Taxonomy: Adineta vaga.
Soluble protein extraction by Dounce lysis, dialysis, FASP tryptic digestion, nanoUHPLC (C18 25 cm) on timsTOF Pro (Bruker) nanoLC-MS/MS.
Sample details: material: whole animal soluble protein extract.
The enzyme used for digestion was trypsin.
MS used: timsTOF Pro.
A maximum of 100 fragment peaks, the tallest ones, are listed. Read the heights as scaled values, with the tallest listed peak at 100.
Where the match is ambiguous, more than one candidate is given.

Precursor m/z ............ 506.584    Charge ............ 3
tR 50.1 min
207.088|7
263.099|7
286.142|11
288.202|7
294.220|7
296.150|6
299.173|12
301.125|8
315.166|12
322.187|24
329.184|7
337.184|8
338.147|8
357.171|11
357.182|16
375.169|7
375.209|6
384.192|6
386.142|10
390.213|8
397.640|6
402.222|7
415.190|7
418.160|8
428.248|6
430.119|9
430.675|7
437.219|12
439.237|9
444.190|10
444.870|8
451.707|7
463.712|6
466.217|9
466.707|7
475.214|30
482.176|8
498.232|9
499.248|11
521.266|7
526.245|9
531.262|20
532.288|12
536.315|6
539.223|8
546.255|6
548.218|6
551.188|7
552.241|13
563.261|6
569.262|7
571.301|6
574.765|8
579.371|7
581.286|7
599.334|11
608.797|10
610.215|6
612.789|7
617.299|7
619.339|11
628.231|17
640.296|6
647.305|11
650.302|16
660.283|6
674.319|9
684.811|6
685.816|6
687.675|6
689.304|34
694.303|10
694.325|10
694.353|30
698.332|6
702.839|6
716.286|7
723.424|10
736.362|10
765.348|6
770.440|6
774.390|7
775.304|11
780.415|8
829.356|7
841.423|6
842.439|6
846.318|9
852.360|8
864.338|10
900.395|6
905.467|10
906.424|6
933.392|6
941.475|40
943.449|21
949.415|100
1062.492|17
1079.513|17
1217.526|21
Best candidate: LGDAVIPYHDDFR - very high
PTMs: none
Molecular formula: C69H100N18O21
Matched intensity: 30%
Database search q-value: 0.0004
Order not fixed by the main ion series: F12-R13
Fragment assignments:
y(7): 949.42
y(5): 689.30
y(7)^2: 475.21
y(2): 322.19
y(8): 1062.49
b(4): 357.18
y(4): 552.24
y(3): 437.22
PYHDDF internal: 775.30
b(3): 286.14
y(12)-NH3^2: 694.33
y(11)^2: 674.32
y(6): 852.36
y(7)-NH3^2: 466.71
y(9)^2: 581.29
a(4): 329.18
y(12)^2: 702.84